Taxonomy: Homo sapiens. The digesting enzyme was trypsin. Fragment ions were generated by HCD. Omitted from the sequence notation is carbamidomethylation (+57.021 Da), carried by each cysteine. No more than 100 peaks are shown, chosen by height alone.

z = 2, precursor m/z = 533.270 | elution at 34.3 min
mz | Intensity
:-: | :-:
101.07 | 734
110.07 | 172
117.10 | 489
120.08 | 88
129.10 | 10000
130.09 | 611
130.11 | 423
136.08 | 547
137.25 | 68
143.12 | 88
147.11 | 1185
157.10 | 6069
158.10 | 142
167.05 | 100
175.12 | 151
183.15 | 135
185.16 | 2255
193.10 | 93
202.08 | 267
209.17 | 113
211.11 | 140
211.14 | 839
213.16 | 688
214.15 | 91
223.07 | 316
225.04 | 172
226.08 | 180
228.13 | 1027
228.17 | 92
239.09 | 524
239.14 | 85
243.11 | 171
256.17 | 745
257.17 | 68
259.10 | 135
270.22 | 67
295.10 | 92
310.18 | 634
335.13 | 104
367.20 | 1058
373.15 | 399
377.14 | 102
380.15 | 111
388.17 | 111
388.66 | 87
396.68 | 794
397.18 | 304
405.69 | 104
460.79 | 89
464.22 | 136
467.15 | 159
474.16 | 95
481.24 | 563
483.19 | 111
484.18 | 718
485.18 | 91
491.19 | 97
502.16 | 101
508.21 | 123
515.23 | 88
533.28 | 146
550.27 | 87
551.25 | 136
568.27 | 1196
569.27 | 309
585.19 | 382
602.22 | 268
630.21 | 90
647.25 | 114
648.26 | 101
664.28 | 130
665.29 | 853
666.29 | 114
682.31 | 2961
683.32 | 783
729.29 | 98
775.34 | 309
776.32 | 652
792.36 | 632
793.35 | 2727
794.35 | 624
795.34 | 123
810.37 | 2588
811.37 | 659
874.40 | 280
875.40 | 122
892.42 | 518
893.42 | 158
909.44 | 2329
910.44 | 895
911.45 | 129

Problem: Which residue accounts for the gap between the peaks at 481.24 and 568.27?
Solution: Gap 87.03: serine (S), residue mass 87.03.

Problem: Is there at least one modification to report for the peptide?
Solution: Yes. To be listed: carbamylation on the N-terminus.

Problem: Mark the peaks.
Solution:
m/z 147.11: y1 +K
m/z 310.18: y2 +Y
m/z 367.20: y3 +G
m/z 481.24: y4 +N
m/z 568.27: y5 +S
m/z 682.31: y6 +N
m/z 810.37: y7 +Q
m/z 405.69: y7++
m/z 909.44: y8 +V
m/z 157.10: b1 +[Carbamyl]-I
m/z 256.17: b2 +V
m/z 130.09: y1-NH3
m/z 464.22: y4-NH3
m/z 550.27: y5-H2O
m/z 551.25: y5-NH3
m/z 665.29: y6-NH3
m/z 792.36: y7-H2O
m/z 793.35: y7-NH3
m/z 396.68: y7-H2O++
m/z 397.18: y7-NH3++
m/z 892.42: y8-NH3
m/z 129.10: a1
m/z 228.17: a2
m/z 202.08: int. NS
m/z 228.13: int. VQ
m/z 243.11: int. QN
m/z 259.10: int. SNG
m/z 335.13: int. NGY
m/z 373.15: int. NSNG
m/z 101.07: imm Q
m/z 136.08: imm Y
m/z 130.11: a1 M+1
m/z 158.10: b1 M+1
m/z 569.27: y5 M+1
m/z 666.29: y6-NH3 M+1
m/z 683.32: y6 M+1
m/z 794.35: y7-NH3 M+1
m/z 811.37: y7 M+1
m/z 893.42: y8-NH3 M+1
m/z 910.44: y8 M+1

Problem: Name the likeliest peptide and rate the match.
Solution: [Carbamyl]-IVQNSNGYK (almost certain, 99%)

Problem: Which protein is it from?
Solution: UDP-glucose 6-dehydrogenase (UGDH, O60701), residues 116 to 124.

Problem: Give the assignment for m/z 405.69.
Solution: The ion at m/z 405.69 is y7++, corresponding to the last 7 residues (QNSNGYK), charge 2+.

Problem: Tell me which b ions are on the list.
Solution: b1 and b2.